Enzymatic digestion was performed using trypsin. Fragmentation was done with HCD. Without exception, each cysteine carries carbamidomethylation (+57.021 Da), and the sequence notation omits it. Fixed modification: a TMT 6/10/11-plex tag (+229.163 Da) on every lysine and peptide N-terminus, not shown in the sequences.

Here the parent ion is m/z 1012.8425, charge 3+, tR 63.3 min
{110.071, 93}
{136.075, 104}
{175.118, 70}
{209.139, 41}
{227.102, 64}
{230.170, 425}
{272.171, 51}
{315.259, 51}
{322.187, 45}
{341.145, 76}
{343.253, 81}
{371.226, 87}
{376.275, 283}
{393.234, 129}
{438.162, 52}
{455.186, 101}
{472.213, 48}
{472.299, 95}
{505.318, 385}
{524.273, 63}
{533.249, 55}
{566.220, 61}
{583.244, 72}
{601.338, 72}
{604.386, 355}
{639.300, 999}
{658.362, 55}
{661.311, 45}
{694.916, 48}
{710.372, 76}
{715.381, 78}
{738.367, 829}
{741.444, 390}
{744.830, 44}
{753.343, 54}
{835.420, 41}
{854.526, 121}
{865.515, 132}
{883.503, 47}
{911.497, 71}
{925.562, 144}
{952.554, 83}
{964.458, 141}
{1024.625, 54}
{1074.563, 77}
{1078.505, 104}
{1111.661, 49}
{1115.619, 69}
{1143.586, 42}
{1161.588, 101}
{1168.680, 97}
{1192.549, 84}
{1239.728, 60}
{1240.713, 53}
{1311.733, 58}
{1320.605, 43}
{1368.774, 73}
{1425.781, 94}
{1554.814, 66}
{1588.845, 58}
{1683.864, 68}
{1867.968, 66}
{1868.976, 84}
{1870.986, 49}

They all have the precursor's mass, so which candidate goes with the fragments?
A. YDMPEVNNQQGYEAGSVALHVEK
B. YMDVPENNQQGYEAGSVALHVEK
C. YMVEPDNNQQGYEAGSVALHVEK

It's B: YMDVPENNQQGYEAGSVALHVEK. Series b and y, matched ions: 19 for A, 22 for B and 19 for C.

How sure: 99%
Peak labels: b3 (639.300), b4 (738.367), whole tag (230.170), y4 (741.444), y2 (505.318), y3 (604.386), y1 (376.275), y6 (925.562), b6 (964.458), b1 (393.234), y5 (854.526), Imm-Y (136.075), b7 (1078.505), internal-PENN (455.186), y9 (1168.680), Imm-H (110.071), y4 2+ (371.226), b8 (1192.549), a4 (710.372), internal-PEN (341.145), y11 (1368.774), internal-PENNQ (583.244), internal-PE (227.102), b2 (524.273), y10 (1239.728), y13 (1588.845), y7 (1024.625), y8 (1111.661), internal-ALH (322.187), b9 (1320.605), b5 (835.420)
Probably mixed in: LEEGGPVYSPPAQVVVR/2 at m/z 1013.56, with y1 (175.118), b2 (472.299), b3 (601.338), b4 (658.362), b5 (715.381), b7 (911.497), y9 (952.554), b8 (1074.563), y10 (1115.619), b9 (1161.588), y12 (1311.733), y14 (1425.781), y15 (1554.814), y16 (1683.864)